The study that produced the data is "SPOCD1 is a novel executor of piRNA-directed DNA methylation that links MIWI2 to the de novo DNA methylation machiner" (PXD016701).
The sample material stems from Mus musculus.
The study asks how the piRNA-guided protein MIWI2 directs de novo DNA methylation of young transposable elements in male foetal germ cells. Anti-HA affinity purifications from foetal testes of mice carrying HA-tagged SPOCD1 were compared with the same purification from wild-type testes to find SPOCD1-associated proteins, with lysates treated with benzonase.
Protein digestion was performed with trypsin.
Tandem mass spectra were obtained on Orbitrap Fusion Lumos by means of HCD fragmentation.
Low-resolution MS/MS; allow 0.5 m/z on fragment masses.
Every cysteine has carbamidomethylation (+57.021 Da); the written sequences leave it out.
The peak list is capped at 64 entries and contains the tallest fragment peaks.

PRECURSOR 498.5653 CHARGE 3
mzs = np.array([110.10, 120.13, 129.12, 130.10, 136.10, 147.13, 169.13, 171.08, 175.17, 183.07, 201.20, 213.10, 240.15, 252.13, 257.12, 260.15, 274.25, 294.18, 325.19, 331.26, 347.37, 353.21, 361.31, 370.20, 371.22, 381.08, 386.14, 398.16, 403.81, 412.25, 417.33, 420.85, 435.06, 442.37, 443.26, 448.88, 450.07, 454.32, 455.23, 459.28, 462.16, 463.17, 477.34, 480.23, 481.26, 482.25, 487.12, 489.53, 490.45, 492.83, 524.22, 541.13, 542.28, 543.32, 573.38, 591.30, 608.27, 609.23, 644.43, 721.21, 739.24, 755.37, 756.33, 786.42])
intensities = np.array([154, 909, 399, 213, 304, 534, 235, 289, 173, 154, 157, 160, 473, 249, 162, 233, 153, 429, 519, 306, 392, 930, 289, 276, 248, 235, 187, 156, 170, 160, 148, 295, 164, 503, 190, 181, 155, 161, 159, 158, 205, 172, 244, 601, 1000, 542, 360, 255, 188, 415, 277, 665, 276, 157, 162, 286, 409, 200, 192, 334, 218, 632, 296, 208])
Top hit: NHECPTFQSVFK
How sure: 99%
Molecular formula: C66H96N18O20S
Error: -1.9 ppm
Matched intensity: 43%
Taxon: Mus musculus
Measured neutral mass: 1492.674 Da
Residues the ladder does not order: N1-H2, P5-T6, S9-V10
Ions assigned: [(110.10, "imm H"), (120.13, "imm F"), (129.12, "y1-18"), (147.13, "y1"), (252.13, "b2"), (294.18, "y2"), (353.21, "a3"), (370.20, "b6(2+)"), (381.08, "b3"), (477.34, "y8(2+)"), (480.23, "y4"), (492.83, "precursor-18(3+)"), (541.13, "b4"), (542.28, "b4 isotope"), (591.30, "y5-17"), (608.27, "y5"), (609.23, "y5 isotope"), (739.24, "b6"), (755.37, "y6"), (756.33, "y6 isotope")]